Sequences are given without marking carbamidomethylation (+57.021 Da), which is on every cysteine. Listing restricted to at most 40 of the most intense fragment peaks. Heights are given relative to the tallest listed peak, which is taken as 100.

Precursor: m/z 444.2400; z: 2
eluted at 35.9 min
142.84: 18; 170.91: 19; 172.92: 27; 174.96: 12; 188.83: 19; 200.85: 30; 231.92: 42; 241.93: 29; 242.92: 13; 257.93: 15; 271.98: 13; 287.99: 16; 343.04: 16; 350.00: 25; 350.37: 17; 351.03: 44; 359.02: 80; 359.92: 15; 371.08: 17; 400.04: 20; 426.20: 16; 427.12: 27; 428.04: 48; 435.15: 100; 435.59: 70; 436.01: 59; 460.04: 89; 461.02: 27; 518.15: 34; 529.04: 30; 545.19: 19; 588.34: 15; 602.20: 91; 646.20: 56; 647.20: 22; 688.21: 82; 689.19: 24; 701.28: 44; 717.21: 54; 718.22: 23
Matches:
#1 GLAWTSPR: 0.99
Theoretical neutral mass: 886.4661 Da
Error: -0.7 ppm
Matched intensity: 45%
Backbone bonds with an ion: 6 of 7
Neutral mass: 886.465 Da
Fragment matches:
b(2) 170.91
y(1) 174.96
b(3) 241.93
y(2) 271.98
y(3) 359.02
y(3) isotope 359.92
a(4) 400.04
b(4) 428.04
prec-H2O(2+) 435.15
y(4) 460.04
y(4) isotope 461.02
b(5) 529.04
y(5) 646.20
y(5) isotope 647.20
y(6) 717.21
y(6) isotope 718.22

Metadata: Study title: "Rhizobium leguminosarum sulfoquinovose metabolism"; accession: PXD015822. Sample origin: Rhizobium cf. leguminosarum. Sample conditions: material: whole cell lysate; treatment: sulfoquinovose. Digestion of the proteins employed trypsin. Recorded with CID fragmentation (instrument: LTQ Orbitrap Elite). Low-resolution MS/MS; allow 0.5 m/z on fragment masses.